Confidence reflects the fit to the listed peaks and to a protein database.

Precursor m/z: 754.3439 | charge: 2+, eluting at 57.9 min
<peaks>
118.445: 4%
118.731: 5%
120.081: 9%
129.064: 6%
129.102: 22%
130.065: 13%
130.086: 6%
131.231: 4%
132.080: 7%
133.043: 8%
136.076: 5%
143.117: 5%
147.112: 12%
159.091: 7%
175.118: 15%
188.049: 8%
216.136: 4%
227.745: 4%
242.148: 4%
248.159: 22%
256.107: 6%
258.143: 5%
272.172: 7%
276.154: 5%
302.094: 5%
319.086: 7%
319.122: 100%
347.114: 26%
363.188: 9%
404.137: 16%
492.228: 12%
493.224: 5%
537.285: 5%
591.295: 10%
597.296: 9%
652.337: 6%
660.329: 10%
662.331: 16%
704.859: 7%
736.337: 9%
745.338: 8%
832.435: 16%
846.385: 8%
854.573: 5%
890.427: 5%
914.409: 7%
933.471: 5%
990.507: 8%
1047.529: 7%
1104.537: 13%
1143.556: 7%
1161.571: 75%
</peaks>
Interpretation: C(+57.02)WGGGGTGLAVEDTK [0.99]
Elemental formula: C63H98N18O23S | Theoretical neutral mass: 1506.6773 Da | Error: -2.7 ppm | Bonds covered: 11 of 14 | Source protein: MI domain-containing protein (AXG93_4343s1630, A0A176VVE9) | Protein positions: 572-586 | Order taken from the database: C1-W2, G6-T7, G8-L9
Assigned peaks: y1 147.11; y2 248.16; y3 363.19; y4 492.23; y5 591.30; y6 662.33; y8 832.44; y10 990.51; y11 1047.53; y12 1104.54; y13 1161.57; b2 347.11; b3 404.14; y1-H2O 129.10; y1-NH3 130.09; y13-H2O 1143.56; a1 133.04; a2 319.12; precursor-H2O++ 745.34; internal-GLA 242.15; W immonium 159.09

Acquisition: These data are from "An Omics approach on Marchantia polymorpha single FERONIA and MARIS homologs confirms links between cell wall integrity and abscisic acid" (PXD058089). Origin (species): Marchantia polymorpha. Experimental condition: run type: fraction series; material: thallus with rhizoids; pooled conditions: Tak-1, Tak-2, Mpfer-1, Mpmri-1; extract: strong cation exchange fractionation; fraction: SCX fraction 7. The enzyme used for digestion was trypsin. Instrument: Q Exactive Plus; fragmentation: HCD.